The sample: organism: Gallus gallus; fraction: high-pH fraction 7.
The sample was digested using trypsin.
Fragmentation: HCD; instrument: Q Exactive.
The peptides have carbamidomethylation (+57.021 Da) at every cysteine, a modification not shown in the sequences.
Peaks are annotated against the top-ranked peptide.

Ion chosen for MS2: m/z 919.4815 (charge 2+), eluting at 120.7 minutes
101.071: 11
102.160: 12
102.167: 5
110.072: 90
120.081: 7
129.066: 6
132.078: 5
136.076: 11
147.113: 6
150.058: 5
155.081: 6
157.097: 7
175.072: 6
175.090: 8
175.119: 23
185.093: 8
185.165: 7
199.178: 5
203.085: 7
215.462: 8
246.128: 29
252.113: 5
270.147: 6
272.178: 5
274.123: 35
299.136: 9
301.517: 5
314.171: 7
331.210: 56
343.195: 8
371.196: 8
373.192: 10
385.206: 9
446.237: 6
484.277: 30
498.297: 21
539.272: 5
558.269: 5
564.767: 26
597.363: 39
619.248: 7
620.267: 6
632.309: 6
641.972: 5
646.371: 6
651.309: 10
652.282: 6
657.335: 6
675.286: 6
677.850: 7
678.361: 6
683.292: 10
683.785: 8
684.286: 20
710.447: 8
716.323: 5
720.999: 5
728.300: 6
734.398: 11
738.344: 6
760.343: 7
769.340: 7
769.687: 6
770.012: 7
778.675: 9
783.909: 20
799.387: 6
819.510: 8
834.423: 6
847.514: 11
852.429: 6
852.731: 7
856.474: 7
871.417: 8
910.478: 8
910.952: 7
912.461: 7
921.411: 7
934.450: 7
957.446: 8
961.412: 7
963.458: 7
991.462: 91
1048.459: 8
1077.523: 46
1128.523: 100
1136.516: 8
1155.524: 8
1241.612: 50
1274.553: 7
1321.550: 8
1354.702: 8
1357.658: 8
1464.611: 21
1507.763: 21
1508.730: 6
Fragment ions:
* 175.119 = y1
* 331.210 = y3
* 446.237 = y4
* 934.450 = y9
* 991.462 = y10
* 1128.523 = y11
* 564.767 = y11++
* 1241.612 = y12
* 1354.702 = y13
* 677.850 = y13++
* 734.398 = y14++
* 834.423 = y16++
* 371.196 = b4
* 484.277 = b5
* 597.363 = b6
* 710.447 = b7
* 847.514 = b8
* 1507.763 = b15
* 819.510 = a8
* 910.478 = precursor-H2O++
* 157.097 = int(VG)
* 314.171 = int(AEL)
* 385.206 = int(AAEL)
* 110.072 = Imm-H
Potential peptides: {"VAAELLLHGSCAAVDVGR": "99%"}
Modifications: only the fixed ones | Elemental formula: C78H132N24O25S | Cleavages seen: 10 of 17 | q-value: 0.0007 | Measured neutral mass: 1836.948 Da